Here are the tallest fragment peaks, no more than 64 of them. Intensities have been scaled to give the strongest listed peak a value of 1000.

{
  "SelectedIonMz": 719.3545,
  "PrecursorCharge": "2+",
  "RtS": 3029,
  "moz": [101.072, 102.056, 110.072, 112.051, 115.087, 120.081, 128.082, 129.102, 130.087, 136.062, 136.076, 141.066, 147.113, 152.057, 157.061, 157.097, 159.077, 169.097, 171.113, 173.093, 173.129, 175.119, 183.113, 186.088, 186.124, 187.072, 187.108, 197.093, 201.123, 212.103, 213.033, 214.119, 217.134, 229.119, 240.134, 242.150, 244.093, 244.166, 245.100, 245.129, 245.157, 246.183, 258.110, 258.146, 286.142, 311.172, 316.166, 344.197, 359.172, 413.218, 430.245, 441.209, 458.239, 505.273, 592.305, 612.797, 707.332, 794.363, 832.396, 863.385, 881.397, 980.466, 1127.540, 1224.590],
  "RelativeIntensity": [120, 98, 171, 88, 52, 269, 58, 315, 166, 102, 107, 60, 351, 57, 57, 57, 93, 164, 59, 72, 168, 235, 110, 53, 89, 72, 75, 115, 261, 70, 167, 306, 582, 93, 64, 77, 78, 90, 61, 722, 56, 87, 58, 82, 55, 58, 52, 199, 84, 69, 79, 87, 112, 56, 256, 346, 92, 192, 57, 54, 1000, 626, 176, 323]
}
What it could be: {"VNPFVSSDSGK(cm)SR": "70%", "something unlisted": "30%"}
Neutral mass: 1436.694 Da
Peak identities: y1 (175.119); y4 (505.273); y5 (592.305); y6 (707.332); y7 (794.363); y8 (881.397); y9 (980.466); y10 (1127.540); y11 (1224.590); y11^2+ (612.797); b2 (214.119); b3 (311.172); b4 (458.239); y3-H2O (430.245); y8-H2O (863.385); b2-NH3 (197.093); a2 (186.124); internal-VS-H2O (169.097); internal-VS (187.108); internal-NP (212.103); internal-PF-CO (217.134); internal-PF (245.129); internal-PFV (344.197); internal-NPF (359.172); imm(F) (120.081)

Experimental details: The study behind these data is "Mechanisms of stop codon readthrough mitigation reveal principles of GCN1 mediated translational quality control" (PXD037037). Species in the dataset: Caenorhabditis elegans and Homo sapiens. Digestion protease: trypsin. Setup: Q Exactive HF, HCD.